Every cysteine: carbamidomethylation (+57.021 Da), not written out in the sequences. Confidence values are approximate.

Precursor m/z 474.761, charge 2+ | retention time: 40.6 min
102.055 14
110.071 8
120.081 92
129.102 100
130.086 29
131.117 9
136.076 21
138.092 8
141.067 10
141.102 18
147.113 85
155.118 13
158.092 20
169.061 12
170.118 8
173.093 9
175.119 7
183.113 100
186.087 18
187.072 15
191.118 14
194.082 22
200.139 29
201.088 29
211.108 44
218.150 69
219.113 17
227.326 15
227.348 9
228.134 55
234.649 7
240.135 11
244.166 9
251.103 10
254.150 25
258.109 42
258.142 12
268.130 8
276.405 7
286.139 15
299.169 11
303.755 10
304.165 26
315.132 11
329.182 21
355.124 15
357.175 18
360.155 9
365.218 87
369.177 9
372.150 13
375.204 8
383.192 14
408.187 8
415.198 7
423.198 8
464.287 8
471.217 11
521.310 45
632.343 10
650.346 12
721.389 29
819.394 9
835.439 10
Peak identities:
  147.11 y(1) +K
  218.15 y(2) +A
  365.22 y(3) +F
  464.29 y(4) +V
  521.31 y(5) +G
  650.35 y(6) +E
  721.39 y(7) +A
  835.44 y(8) +N
  228.13 b(2) +LN
  299.17 b(3) +A
  129.10 y(1)-18
  130.09 y(1)-17
  632.34 y(6)-18
  211.11 b(2)-17
  200.14 a(2)
  158.09 int NA-28
  169.06 int EG-18
  173.09 int AE-28
  186.09 int NA
  187.07 int EG
  191.12 int FA-28
  201.09 int AE
  219.11 int FA
  258.11 int AEG
  268.13 int EGV-18
  286.14 int EGV
  304.17 int GVF
  315.13 int NAE
  357.18 int AEGV
  372.15 int NAEG
  375.20 int GVFA
  102.06 imm(E)
  120.08 imm(F)
Proposed sequence: LNAEGVFAK
Certainty: 0.99
Mods: none; Chemical formula: C43H69N11O13; Calculated monoisotopic mass: 947.5076 Da; Matched intensity: 69%; Backbone bonds with an ion: 8 of 8; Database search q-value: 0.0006; Residues the ladder does not order: none

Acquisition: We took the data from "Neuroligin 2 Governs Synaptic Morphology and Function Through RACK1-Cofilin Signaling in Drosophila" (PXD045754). Sample: Drosophila melanogaster. Pull-down of protein complexes from Drosophila adult head lysates with GFP-Trap agarose or GST antibody plus Protein A/G agarose; trypsin digestion; LC-MS/MS on Q Exactive; searched against UniProt Drosophila proteins. Sample conditions: extract: affinity pull-down. The proteins had been digested by trypsin. Acquired on Q Exactive with HCD.